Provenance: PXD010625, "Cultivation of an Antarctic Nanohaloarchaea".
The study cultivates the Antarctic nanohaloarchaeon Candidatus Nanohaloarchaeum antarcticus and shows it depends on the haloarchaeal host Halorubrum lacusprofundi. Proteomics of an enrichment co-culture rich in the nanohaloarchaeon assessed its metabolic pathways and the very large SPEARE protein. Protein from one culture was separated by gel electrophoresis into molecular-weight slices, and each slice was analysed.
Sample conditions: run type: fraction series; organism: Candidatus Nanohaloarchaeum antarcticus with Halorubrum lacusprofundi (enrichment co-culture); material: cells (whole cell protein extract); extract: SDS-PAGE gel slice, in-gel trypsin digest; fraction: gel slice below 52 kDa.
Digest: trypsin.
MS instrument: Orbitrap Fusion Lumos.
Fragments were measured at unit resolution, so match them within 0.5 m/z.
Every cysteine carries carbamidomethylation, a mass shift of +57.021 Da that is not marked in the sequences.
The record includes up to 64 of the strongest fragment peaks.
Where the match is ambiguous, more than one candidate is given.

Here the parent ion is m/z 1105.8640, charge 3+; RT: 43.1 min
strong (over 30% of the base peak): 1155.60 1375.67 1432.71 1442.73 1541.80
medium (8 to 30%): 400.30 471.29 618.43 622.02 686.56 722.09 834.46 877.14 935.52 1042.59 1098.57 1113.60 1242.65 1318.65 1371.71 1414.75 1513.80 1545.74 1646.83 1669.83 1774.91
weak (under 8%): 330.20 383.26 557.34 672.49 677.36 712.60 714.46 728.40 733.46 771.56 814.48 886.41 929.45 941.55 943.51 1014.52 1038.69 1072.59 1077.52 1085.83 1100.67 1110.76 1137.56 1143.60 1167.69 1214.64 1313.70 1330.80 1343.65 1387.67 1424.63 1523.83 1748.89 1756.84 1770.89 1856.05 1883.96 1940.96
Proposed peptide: LDASEAAREVAEEAVQTLGGYGYTTDFAPQR
Posterior probability: 99%
PTMs: none; Chemical formula: C143H219N39O52; Backbone bonds with an ion: 21 of 30; Observed mass: 3314.570 Da
Peak assignments:
m/z 383.26: y3-NH3
m/z 400.30: y3
m/z 471.29: y4
m/z 557.34: b11²⁺
m/z 618.43: y5
m/z 622.02: b12²⁺
m/z 686.56: b13²⁺
m/z 722.09: b14²⁺
m/z 733.46: y6
m/z 771.56: b15²⁺
m/z 814.48: b8
m/z 834.46: y7
m/z 877.14: b17-H2O²⁺
m/z 935.52: y8
m/z 943.51: b9
m/z 1042.59: b10
m/z 1098.57: y9
m/z 1100.67: b22-H2O²⁺
m/z 1113.60: b11
m/z 1155.60: y10
m/z 1214.64: a12
m/z 1242.65: b12
m/z 1318.65: y11
m/z 1343.65: a13
m/z 1371.71: b13
m/z 1375.67: y12
m/z 1424.63: b14-H2O
m/z 1432.71: y13
m/z 1442.73: b14
m/z 1513.80: a15
m/z 1523.83: b15-H2O
m/z 1541.80: b15
m/z 1545.74: y14
m/z 1646.83: y15
m/z 1669.83: b16
m/z 1756.84: y16-H2O
m/z 1770.89: b17
m/z 1774.91: y16
m/z 1883.96: b18
m/z 1940.96: b19